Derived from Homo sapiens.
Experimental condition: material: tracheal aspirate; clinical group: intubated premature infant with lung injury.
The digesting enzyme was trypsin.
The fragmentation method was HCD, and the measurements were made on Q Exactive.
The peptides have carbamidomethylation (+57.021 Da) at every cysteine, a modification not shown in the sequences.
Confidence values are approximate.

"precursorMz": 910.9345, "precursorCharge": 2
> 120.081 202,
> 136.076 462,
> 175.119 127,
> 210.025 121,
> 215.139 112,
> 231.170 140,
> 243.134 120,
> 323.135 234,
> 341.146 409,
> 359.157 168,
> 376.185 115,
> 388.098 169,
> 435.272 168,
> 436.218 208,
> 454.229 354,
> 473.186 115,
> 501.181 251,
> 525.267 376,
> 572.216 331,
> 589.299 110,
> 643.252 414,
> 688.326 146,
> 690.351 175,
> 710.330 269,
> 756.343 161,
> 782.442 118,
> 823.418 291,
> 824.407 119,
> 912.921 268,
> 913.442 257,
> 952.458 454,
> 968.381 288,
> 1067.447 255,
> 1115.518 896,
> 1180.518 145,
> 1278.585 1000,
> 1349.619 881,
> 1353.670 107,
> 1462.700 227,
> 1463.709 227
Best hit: EAGTLAYYEICDFLR (firm, 99%)
Mods: only the fixed ones; Chemical formula: C82H121N19O26S; Calculated monoisotopic mass: 1819.8451 Da; Intensity explained: 64%; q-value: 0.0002; Protein match: Chitinase-3-like protein 1 (CHI3L1, P36222); Position in protein: 290-304; Protein's organism: Homo sapiens; Measured neutral mass: 1819.854 Da
What each peak is: {"y1+": 175.119, "y3+": 435.272, "y5+": 710.330, "y6+": 823.418, "y7+": 952.458, "y8+": 1115.518, "y9+": 1278.585, "y10+": 1349.619, "y11+": 1462.700, "b4+": 359.157, "b4-H2O+": 341.146, "b5-H2O+": 454.229, "b6-H2O+": 525.267, "b7-H2O+": 688.326, "internal TL": 215.139, "internal EI": 243.134, "internal DFL": 376.185, "immonium F": 120.081, "immonium Y": 136.076, "y11+ iso1": 1463.709}